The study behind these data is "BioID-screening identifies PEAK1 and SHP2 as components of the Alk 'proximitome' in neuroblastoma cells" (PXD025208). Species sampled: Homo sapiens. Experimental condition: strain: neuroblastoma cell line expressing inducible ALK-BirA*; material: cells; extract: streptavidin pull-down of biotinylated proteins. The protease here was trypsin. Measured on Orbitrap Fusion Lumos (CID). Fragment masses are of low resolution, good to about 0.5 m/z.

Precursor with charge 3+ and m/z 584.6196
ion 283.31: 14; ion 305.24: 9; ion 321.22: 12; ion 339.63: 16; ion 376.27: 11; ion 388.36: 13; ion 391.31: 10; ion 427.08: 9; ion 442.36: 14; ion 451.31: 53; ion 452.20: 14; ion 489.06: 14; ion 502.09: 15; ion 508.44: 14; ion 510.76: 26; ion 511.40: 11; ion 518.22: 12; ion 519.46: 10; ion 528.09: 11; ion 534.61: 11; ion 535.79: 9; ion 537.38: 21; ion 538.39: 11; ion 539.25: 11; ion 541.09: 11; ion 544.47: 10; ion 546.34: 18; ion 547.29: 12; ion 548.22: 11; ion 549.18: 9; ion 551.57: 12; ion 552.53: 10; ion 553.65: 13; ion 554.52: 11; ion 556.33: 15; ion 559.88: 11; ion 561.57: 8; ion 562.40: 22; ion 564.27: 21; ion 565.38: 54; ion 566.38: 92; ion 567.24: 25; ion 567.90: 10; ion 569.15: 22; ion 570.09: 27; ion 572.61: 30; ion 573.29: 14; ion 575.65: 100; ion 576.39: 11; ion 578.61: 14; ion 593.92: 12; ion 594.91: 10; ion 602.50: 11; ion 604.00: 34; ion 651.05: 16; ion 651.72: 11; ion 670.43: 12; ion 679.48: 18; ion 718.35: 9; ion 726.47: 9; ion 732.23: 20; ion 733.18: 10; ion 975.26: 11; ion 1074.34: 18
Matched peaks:
451.31  y1 +K[TMTpro]
565.38  y2 +N
283.31  y2^2+
510.76  y6^2+
604.00  y7^2+ +W
732.23  b6
975.26  b8 +NE
1074.34  b9 +V
578.61  precursor-H2O^3+
452.20  y1 isotope
Proposed sequence: GDDEEWNEVLNK[TMTpro] (0.99)
Chemical formula: C69[13C]7H115N17[15N]2O28
Monoisotopic mass: 1750.8334 Da
Precursor error: +2.0 ppm
Intensity explained: 23%
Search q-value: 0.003
Protein match: RNA cytidine acetyltransferase (NAT10, Q9H0A0)
Location: 967-978
Organism: Homo sapiens
Precursor neutral mass: 1750.837 Da
Residues the ladder does not order: G1-E5, N7-E8